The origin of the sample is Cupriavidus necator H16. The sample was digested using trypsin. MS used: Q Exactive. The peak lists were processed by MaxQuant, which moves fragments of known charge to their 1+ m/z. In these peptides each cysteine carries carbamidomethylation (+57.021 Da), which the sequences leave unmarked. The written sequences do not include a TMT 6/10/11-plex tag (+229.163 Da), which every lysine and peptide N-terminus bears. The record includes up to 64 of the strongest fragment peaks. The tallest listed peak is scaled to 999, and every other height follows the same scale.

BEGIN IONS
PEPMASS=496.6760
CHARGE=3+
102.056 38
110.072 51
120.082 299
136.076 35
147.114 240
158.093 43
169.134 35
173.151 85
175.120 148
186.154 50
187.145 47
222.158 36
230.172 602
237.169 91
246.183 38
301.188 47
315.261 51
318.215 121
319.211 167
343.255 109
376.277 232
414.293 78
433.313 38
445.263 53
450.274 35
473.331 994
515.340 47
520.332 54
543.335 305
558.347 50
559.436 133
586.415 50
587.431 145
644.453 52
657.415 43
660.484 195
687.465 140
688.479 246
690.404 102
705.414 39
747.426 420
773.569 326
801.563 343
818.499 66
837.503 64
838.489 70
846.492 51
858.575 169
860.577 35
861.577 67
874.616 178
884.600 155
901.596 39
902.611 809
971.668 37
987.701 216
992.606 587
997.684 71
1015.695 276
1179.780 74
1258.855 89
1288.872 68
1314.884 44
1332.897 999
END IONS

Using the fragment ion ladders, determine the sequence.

Neutral precursor mass: 1487.006 Da, from m/z 496.6760 at charge 3+.

Reading the y ions from the C-terminus, with water plus a proton (19.018) as the start:
y1 376.277: +357.259 = K(+229.16)
y2 473.331: +97.054 = P
y3 586.415: +113.084 = L/I
y4 687.465: +101.050 = T
y6 901.596: +214.131 = a gap that fits L/I + T (order open)
From: last y ion; to: whole peptide (MH+); difference: 586.42 = K(+229.16) with the terminal +229.16

The b ions, taken from the N-terminus, build up from a proton (1.007):
b1 587.431: +586.424 = K(+229.16) with the terminal +229.16
b2 688.479: +101.048 = T
b3 801.563: +113.084 = L/I
b4 902.611: +101.048 = T
b5 1015.695: +113.084 = L/I
Delta (MH+ - H2O - last b): 454.31 = a gap that fits K(+229.16) + P (order open)

The match is KTITIPK (calculated mass 1487.006 Da). Telling L from I takes more than these masses.

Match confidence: almost certain, 99%
Explained peaks:
* 230.172 = whole tag
* 237.169 = y2²⁺
* 376.277 = y1
* 473.331 = y2
* 559.436 = a1
* 586.415 = y3
* 587.431 = b1
* 660.484 = a2
* 687.465 = y4
* 688.479 = b2
* 773.569 = a3
* 801.563 = b3
* 874.616 = a4
* 884.600 = b4-H2O
* 901.596 = y6
* 902.611 = b4
* 987.701 = a5
* 997.684 = b5-H2O
* 1015.695 = b5